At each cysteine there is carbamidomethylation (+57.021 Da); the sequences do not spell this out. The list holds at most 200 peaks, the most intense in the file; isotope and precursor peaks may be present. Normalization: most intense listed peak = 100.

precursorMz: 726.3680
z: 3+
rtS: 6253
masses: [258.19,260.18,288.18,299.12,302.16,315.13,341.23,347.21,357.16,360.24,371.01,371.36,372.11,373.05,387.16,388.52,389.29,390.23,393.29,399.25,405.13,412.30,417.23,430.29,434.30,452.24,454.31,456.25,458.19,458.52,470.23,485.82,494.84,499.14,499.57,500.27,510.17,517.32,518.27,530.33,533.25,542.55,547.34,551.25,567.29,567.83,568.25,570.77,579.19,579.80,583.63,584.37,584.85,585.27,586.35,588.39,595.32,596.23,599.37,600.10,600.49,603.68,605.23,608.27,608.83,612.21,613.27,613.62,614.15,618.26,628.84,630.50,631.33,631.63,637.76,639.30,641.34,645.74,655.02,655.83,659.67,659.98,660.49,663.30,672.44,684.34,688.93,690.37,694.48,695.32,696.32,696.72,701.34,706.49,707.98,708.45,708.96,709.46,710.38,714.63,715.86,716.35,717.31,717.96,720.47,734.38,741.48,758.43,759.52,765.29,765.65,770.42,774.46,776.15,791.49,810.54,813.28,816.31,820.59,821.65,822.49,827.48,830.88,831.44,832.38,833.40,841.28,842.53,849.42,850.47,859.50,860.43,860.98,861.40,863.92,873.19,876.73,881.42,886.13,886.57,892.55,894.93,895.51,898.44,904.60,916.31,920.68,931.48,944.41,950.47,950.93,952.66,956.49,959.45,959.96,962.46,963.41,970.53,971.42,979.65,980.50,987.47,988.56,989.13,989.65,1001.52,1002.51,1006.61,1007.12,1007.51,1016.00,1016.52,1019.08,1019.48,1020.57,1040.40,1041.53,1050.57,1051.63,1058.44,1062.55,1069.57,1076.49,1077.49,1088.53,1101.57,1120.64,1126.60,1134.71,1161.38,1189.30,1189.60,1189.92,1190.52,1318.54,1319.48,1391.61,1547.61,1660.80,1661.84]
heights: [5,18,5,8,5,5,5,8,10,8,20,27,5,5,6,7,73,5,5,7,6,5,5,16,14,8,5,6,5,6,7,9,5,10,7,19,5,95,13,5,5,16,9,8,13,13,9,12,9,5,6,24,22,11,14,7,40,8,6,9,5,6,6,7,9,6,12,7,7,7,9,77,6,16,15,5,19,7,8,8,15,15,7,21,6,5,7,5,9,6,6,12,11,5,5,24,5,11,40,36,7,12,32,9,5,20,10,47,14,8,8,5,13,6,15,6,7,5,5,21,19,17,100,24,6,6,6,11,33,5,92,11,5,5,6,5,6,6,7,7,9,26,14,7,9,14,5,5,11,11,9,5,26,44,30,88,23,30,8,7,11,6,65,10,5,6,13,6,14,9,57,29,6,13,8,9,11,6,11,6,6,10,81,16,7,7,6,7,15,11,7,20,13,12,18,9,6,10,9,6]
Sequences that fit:
* APTETYADIGGLETQIQEIK 99%
Mods: none
Molecular formula: C95H153N23O35
Calculated mass: 2176.0899 Da
Error: -3.6 ppm
Intensity explained: 50%
Species: Prymnesium parvum
Measured neutral mass: 2176.082 Da
Order taken from the database: A1-E4
Ion assignments: y2 (260.18), y3 (389.29), y4 (517.32), y5 (630.50), y6 (758.43), y7 (859.50), y7++ (430.29), y8 (988.56), y9 (1101.57), y10++ (579.80), y11++ (608.83), b4 (399.25), b5 (500.27), b6 (663.30), b7 (734.38), b8 (849.42), b9 (962.46), b10 (1019.48), b11 (1076.49), b12 (1189.60), b12++ (595.32), b13 (1318.54), b13++ (659.98), b14++ (710.38), b15++ (774.46), b16 (1660.80), b16++ (830.88), b17++ (894.93), b18++ (959.45), b19++ (1016.00), y6-NH3 (741.48), y7-NH3 (842.53), y8-H2O (970.53), b7-H2O (716.35), b9-H2O (944.41), b10-H2O (1001.52), b12-H2O++ (586.35), b14-H2O++ (701.34), b18-H2O++ (950.47), b19-H2O++ (1007.12), y3 M+1 (390.23), y4 M+1 (518.27), y5 M+1 (631.33), y6 M+1 (759.52), b8 M+1 (850.47), y7 M+1 (860.43), b9 M+1 (963.41), y8-H2O M+1 (971.42), b10 M+1 (1020.57), b11 M+1 (1077.49), b13 M+1 (1319.48), b16 M+1 (1661.84)

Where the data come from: The biological material was derived from Prymnesium parvum. Sample details: strain: 12B1; material: lyophilized cell pellet; extract: tryptic peptides (urea/SDS lysate). Protein digestion was performed with trypsin. MS/MS on Orbitrap Fusion, fragmentation by CID. Fragment m/z values are accurate only to about 0.5.